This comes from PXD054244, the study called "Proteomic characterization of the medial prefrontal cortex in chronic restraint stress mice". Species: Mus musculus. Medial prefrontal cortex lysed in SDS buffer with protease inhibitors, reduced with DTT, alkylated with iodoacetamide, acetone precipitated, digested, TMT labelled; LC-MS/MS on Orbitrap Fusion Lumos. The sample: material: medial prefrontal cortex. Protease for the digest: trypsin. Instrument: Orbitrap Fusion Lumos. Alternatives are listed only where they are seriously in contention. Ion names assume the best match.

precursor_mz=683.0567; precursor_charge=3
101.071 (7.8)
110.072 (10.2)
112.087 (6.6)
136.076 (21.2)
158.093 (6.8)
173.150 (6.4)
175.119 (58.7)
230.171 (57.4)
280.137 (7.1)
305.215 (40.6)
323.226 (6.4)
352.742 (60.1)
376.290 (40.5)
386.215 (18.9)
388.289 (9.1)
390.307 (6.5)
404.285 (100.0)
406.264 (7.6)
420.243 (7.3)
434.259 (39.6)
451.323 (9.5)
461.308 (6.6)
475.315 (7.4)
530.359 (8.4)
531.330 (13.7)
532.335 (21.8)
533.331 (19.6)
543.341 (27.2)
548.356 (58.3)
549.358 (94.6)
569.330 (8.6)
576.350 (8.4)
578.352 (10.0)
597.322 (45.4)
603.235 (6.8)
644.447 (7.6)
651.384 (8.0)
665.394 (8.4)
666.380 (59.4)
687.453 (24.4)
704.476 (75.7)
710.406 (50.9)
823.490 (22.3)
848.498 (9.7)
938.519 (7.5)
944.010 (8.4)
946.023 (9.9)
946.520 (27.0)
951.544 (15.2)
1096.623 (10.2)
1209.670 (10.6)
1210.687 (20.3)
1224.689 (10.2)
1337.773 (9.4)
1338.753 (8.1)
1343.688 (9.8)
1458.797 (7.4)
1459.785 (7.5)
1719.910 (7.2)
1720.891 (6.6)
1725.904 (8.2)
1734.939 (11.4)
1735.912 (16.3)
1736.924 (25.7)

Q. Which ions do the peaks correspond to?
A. 175.119 (y(1) +R); 704.476 (y(3) +PK[+304.2071]); 352.742 (y(3)^2+); 1096.623 (y(6) +YND); 434.259 (b(1) +[+304.2071]-E); 597.322 (b(2) +Y); 710.406 (b(3) +L); 823.490 (b(4) +L); 951.544 (b(5) +Q); 1343.688 (b(8) +YND); 158.093 (y(1)-17); 687.453 (y(3)-17); 406.264 (a(1)); 569.330 (a(2)); 101.071 (Imm-Q); 112.087 (Imm-R-17); 136.076 (Imm-Y); 305.215 (cleaved tag)

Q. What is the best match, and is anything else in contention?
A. [+304.2071]-EYLLQYNDPK[+304.2071]R
Confidence: near certain